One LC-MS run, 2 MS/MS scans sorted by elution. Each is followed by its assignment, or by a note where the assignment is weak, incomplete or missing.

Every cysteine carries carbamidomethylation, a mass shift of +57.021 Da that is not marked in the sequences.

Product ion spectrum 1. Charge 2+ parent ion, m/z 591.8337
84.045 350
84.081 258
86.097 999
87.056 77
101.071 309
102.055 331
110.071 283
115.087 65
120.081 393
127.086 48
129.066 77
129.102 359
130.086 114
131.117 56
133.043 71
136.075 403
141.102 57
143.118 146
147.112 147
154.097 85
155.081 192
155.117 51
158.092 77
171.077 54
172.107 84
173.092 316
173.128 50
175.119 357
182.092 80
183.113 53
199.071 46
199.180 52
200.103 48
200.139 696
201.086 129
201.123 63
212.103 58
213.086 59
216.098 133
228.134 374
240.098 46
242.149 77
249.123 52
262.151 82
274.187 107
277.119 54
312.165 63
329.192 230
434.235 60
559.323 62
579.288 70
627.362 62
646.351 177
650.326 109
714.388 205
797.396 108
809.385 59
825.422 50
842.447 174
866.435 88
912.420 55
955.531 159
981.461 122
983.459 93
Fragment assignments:
175.119  y1 +R
329.192  y3 +GP
842.447  y9
955.531  y10 +I
228.134  b2 +QV
158.092  y1-NH3
312.165  y3-NH3
825.422  y9-NH3
101.071  a1
200.139  a2
212.103  int. GGP
84.045  imm. Q-NH3
86.097  imm. L/I
87.056  imm. N
Likeliest peptide: QVILGNTAGGPR
Est. probability: 0.45

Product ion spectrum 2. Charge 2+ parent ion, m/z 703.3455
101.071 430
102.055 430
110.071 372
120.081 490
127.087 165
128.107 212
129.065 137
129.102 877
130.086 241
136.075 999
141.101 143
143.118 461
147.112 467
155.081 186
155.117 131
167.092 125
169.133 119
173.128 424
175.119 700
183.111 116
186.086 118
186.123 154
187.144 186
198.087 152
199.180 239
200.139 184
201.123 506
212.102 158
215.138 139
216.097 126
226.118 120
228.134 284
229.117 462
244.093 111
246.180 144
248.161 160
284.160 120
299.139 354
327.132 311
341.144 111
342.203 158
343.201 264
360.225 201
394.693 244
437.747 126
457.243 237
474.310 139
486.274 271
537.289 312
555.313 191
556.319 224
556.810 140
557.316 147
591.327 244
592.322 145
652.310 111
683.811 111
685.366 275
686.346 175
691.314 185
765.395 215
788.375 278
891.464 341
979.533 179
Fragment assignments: none
Likeliest peptide: none found

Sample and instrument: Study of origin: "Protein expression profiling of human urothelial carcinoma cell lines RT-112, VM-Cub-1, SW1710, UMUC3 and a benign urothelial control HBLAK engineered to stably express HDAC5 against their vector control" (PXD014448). Biological source: Homo sapiens. Digestion protease: trypsin. Fragment spectra were generated by HCD and measured on Q Exactive.